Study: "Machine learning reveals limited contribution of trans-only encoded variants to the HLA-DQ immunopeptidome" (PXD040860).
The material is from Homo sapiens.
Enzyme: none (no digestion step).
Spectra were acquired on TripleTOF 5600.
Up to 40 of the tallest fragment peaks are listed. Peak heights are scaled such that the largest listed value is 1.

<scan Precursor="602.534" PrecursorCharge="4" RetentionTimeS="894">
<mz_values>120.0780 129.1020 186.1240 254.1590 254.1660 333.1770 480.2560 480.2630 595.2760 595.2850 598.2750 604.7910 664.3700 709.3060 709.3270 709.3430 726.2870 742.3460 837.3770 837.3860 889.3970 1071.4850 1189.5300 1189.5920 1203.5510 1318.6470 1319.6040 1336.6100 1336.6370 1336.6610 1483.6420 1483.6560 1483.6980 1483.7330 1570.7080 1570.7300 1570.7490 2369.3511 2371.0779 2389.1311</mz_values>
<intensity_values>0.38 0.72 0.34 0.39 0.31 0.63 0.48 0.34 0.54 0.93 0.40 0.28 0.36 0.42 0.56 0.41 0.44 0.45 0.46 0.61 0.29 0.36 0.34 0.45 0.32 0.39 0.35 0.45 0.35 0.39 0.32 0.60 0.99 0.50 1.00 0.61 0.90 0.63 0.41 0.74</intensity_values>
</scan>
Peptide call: RPPEDNQSFQYDHEAFLGKE
Match confidence: 99%
Runners-up: none in contention
Modified residues: none; Molecular formula: C106H151N29O36; Calculated mass: 2406.0877 Da; Matched intensity: 45%; Precursor neutral mass: 2406.107 Da; Order not shown by the fragments: R1-P2, P3-E4, Y11-E14, A15-L17, G18-E20
Fragment ions: 333.1770 y3, 664.3700 y6, 604.7910 y10++, 1336.6100 y11, 1483.6980 y12, 742.3460 y12++, 1570.7080 y13, 254.1590 b2, 480.2560 b4, 595.2850 b5, 709.3270 b6, 837.3860 b7, 1071.4850 b9, 1319.6040 y11-NH3, 598.2750 prec-NH3++++, 186.1240 int. GK, 120.0780 immonium F